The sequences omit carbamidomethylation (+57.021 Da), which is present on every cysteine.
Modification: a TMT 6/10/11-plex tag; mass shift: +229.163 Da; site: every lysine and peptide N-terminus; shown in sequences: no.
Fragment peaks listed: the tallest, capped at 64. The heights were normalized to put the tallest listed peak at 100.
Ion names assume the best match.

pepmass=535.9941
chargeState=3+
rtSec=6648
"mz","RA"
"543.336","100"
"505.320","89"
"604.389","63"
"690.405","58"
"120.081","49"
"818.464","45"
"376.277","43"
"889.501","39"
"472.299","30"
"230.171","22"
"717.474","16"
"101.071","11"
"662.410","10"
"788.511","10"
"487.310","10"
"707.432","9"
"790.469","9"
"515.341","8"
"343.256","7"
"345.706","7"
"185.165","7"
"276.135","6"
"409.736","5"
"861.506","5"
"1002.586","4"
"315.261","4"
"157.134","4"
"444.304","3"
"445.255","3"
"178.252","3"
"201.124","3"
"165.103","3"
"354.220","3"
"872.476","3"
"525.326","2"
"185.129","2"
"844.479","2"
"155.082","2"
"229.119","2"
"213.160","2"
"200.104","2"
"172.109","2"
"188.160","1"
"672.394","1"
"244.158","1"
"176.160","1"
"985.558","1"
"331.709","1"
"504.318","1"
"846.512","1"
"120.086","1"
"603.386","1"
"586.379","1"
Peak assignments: Imm-Q 101.07, Imm-F 120.08, AL-CO internal 157.13, QA-CO internal 172.11, AL internal 185.13, LV-CO internal 185.17, QA internal 200.10, VE-CO internal 201.12, LV internal 213.16, VE internal 229.12, whole tag 230.17, y2-H2O++ 244.16, FQ internal 276.14, a1 315.26, b1 343.26, y1 376.28, a2 444.30, b2 472.30, y2-H2O 487.31, y2 505.32, a3 515.34, b3-H2O 525.33, b3 543.34, y3-H2O 586.38, y3 604.39, a4 662.41, b4-H2O 672.39, b4 690.41, y4 717.47, y5 788.51, a5 790.47, b5 818.46, a6 861.51, b6-NH3 872.48, b6 889.50, b7-NH3 985.56, b7 1002.59
Match: LEAFQALVEK (confident)
Formula: C69[13C]8H126N14[15N]2O20
Precursor mass error: +3.8 ppm
Bonds covered: 9 of 9
From protein: Pyridoxamine 5'-phosphate oxidase-related FMN-binding (Dhaf_1739, B8FPX1)
Protein positions: 109-118
Species: Desulfitobacterium hafniense

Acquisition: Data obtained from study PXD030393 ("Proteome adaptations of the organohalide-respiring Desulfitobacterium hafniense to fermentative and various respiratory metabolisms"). The biological material was derived from Desulfitobacterium hafniense DCB-2. Sample conditions: strain: DCB-2; material: cells; extract: OFF-Gel peptide fraction; fraction: 02. The peptides result from digestion with trypsin. Spectra were acquired by HCD fragmentation; the instrument was Orbitrap Fusion Lumos.